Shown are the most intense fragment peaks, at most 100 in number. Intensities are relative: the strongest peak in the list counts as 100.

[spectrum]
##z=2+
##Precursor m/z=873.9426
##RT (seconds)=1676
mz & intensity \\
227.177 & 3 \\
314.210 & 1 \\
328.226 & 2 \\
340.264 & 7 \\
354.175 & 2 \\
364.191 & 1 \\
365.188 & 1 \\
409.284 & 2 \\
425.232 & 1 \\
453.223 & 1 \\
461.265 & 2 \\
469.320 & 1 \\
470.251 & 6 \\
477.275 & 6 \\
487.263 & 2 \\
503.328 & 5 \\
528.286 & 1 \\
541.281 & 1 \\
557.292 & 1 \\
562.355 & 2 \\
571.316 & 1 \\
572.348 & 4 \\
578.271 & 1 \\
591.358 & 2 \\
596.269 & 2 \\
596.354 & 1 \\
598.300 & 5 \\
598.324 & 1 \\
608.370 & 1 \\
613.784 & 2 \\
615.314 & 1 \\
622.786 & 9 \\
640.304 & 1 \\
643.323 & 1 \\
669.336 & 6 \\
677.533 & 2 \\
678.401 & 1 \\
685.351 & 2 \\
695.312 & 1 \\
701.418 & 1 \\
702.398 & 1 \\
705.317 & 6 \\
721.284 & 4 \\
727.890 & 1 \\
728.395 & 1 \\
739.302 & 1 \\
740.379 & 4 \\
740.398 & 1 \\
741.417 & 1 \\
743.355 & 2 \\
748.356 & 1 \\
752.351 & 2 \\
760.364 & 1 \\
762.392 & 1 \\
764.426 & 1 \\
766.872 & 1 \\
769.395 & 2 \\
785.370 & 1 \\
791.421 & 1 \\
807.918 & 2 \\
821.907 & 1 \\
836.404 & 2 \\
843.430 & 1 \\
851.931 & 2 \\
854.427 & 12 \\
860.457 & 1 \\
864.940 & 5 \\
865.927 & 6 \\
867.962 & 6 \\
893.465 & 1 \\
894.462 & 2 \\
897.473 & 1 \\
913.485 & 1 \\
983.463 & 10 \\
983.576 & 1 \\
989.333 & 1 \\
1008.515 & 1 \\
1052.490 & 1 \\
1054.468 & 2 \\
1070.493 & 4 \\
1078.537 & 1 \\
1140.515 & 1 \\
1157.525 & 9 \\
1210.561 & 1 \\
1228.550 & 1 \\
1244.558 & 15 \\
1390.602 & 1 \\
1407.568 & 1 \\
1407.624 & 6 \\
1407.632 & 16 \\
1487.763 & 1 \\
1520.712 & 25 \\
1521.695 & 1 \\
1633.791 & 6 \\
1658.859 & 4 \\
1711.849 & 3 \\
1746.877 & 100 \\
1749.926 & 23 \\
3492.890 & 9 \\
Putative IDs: {"LILYSSSENAAGAHSAR": "99%"}
Modified residues: none; Elemental formula: C74H119N23O26; Precursor mass error: +0.6 ppm; Matched intensity: 61%; Bond coverage: 13 of 16; Neutral mass: 1745.871 Da; Order not shown by the fragments: H14-R17
Interpreted peaks: precursor (1746.877), y15 (1520.712), y13 (1244.558), y9 (854.427), y10 (983.463), y13(2+) (622.786), y12 (1157.525), b3 (340.264), y16 (1633.791), y4 (470.251), y14 (1407.624), y7 (669.336), y6 (598.300), b4 (503.328), precursor-18(2+) (864.940), y11 (1070.493), y8 (740.379), b5-18 (572.348), b2 (227.177), y13-18(2+) (613.784), y15-17(2+) (752.351), y9-18 (836.404), y12-17 (1140.515), b10 (1078.537), b7 (764.426), y4-17 (453.223), b8 (893.465), y14-18(2+) (695.312), y11-18 (1052.490), y14-17 (1390.602), y5 (541.281)

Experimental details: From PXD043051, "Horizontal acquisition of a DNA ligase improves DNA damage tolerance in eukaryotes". Biological source: Adineta vaga. The digestion used trypsin. Acquisition was done on timsTOF Pro.